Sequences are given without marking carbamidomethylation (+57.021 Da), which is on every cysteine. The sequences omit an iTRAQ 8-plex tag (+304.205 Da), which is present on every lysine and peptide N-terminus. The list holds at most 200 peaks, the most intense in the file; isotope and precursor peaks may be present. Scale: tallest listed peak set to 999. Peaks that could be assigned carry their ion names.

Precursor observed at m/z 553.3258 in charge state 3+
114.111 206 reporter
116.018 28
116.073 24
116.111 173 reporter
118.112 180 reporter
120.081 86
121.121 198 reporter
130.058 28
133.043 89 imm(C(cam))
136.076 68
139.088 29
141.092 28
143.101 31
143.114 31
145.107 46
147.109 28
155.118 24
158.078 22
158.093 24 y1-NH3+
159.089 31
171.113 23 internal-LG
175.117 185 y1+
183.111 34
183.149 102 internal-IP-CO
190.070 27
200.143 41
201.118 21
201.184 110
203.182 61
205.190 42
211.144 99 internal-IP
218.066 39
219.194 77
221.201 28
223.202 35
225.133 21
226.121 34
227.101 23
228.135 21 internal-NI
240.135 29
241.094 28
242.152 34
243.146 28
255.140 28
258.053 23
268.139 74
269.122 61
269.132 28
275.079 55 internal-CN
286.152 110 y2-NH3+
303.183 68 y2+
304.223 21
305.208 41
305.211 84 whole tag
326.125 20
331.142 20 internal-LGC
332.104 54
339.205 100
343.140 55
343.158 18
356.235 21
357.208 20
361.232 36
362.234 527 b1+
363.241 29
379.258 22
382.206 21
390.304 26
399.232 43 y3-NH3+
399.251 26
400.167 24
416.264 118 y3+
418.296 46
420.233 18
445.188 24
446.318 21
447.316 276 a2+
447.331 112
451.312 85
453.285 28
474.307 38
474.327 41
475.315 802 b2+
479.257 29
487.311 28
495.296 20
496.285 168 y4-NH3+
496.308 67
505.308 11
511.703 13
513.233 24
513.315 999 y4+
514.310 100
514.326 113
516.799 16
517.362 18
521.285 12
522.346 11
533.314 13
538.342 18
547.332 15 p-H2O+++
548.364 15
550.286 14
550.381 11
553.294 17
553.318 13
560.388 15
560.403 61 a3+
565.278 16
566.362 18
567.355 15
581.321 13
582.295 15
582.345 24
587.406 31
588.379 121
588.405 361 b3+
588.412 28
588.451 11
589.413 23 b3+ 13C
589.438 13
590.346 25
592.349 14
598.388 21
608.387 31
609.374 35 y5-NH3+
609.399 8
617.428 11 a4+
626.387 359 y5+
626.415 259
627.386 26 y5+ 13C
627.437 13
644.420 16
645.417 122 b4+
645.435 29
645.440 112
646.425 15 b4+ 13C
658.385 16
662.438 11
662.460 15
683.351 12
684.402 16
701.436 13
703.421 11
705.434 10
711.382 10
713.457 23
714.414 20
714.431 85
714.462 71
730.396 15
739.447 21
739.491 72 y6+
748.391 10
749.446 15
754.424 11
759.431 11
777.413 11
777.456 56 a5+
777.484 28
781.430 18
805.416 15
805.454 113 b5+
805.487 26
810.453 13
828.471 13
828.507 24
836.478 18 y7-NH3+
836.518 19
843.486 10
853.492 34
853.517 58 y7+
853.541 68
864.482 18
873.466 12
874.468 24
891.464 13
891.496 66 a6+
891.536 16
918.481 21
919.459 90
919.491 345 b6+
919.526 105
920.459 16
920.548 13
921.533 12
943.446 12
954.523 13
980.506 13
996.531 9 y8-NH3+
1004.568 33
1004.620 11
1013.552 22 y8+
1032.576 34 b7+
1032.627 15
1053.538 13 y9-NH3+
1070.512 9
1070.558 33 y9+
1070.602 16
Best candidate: GLLGCNIIPLQR [99%]
Mods: only the fixed ones
Precursor error: -5.8 ppm
Share of listed intensity explained: 57%
Bond coverage: 11 of 11
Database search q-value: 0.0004
Observed mass: 1656.956 Da
Order not shown by the fragments: none

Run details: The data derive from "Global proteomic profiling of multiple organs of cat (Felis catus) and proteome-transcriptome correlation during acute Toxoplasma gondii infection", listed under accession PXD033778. The sample under study is from Felis catus. Experimental condition: time: 7 days post-infection. The proteins had been digested by trypsin. The instrument used was TripleTOF 5600.